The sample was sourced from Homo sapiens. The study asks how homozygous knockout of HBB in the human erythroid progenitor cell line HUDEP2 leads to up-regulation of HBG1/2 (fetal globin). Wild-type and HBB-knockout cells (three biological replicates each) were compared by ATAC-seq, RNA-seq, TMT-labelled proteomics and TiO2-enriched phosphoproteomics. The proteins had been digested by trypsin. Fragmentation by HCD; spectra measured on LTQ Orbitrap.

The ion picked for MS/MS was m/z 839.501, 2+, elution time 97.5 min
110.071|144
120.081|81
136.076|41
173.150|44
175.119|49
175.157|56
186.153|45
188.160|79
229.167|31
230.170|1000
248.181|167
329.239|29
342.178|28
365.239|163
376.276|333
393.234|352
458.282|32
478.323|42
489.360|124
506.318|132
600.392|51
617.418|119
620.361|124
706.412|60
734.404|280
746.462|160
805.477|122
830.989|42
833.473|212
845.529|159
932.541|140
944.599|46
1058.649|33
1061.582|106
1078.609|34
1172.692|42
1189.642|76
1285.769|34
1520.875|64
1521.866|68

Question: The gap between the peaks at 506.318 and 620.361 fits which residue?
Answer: The gap is 114.043, which matches asparagine (N), residue mass 114.043.

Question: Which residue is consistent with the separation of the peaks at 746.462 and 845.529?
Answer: Subtraction gives 99.067, which matches the residue mass of valine (V) (99.068).

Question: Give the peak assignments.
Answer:
y1 +K[TMT6plex] 376.276
y2 +L 489.360
y3 +Q 617.418
y4 +E 746.462
y5 +V 845.529
y6 +V 944.599
y7 +N 1058.649
y8 +N 1172.692
y9 +L 1285.769
b1 +[TMT6plex]-Y 393.234
b2 +L 506.318
b3 +N 620.361
b4 +N 734.404
b5 +V 833.473
b6 +V 932.541
b7 +E 1061.582
b8 +Q 1189.642
y3-NH3 600.392
a1 365.239
a2 478.323
a4 706.412
a5 805.477
precursor-NH3^2 830.989
internal LNN 342.178
Imm-Y 136.076
whole tag 230.170

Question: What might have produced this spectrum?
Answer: [TMT6plex]-YLNNVVEQLK[TMT6plex]
Certainty: 99%
Runners-up: nothing close

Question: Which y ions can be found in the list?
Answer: y1, y2, y3, y4, y5, y6, y7, y8 and y9.

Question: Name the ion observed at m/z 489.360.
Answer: At m/z 489.360 the ion is y2, which denotes the last 2 residues (LK), charge 1+.

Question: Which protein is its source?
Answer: Mitotic spindle assembly checkpoint protein MAD2A (MAD2L1, Q13257), residues 64 to 73.